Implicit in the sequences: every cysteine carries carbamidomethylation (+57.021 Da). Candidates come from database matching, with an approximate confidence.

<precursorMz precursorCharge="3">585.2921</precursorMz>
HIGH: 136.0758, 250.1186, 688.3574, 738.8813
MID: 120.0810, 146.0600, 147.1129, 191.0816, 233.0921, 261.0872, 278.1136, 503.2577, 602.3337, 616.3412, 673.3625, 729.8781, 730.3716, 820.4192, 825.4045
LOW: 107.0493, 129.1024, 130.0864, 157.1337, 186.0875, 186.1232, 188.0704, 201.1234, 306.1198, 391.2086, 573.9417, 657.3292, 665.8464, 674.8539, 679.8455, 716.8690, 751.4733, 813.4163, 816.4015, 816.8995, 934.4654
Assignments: 120.0810 = imm F | 136.0758 = imm Y | 250.1186 = a2 | 261.0872 = b2-NH3 | 278.1136 = b2 | 503.2577 = y4 | 602.3337 = y10 2+ | 616.3412 = y5 | 673.3625 = y6 | 679.8455 = y12-NH3 2+ | 688.3574 = y12 2+ | 729.8781 = y13-H2O 2+ | 730.3716 = y13-NH3 2+ | 738.8813 = y13 2+ | 934.4654 = y8
Matches:
- NYTGDRLNFGLAREQ (near certain)
Share of listed intensity explained: 73% | Organism: Homo sapiens | Precursor neutral mass: 1752.854 Da

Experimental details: The sample material stems from Homo sapiens. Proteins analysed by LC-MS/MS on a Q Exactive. These are HCD spectra.